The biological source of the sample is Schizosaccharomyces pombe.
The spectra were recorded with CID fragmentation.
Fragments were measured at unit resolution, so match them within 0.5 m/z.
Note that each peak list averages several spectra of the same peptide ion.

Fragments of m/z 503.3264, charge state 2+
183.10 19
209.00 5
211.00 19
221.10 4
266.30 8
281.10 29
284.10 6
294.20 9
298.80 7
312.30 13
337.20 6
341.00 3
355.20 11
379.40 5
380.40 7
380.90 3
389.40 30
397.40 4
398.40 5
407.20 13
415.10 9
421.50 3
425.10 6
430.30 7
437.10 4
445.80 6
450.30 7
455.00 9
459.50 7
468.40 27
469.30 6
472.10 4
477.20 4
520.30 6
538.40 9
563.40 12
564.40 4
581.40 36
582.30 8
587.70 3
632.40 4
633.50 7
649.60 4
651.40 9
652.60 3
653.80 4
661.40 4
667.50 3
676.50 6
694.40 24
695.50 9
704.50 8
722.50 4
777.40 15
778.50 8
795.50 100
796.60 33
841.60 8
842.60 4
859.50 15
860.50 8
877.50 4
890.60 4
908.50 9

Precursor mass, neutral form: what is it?
Using (m/z − 1.00728) × 2, the mass is 1004.638 Da.

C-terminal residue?
Lysine (K).

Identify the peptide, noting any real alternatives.
PLTILLAHK
P(correct): 0.99

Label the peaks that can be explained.
a(2) 183.10, b(2) 211.00, b(3)-H2O 294.20, b(3) 312.30, y(3)-H2O 337.20, y(3) 355.20, y(7)-H2O²⁺ 389.40, b(4)-H2O 407.20, y(4)-H2O 450.30, y(8)²⁺ 455.00, y(4) 468.40, y(4) iso1 469.30, b(5)-H2O 520.30, b(5) 538.40, y(5)-H2O 563.40, y(5) 581.40, y(5) iso1 582.30, b(6)-H2O 633.50, b(6) 651.40, b(6) iso1 652.60, y(6) 694.40, y(6) iso1 695.50, b(7)-H2O 704.50, b(7) 722.50, y(7)-H2O 777.40, y(7) 795.50, y(7) iso1 796.60, b(8)-H2O 841.60, b(8)-H2O iso1 842.60, b(8) 859.50, b(8) iso1 860.50, y(8)-H2O 890.60, y(8) 908.50

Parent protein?
S-adenosylmethionine synthase (sam1, O60198), residues 138 to 146.

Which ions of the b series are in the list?
b2, b3, b5, b6, b7 and b8.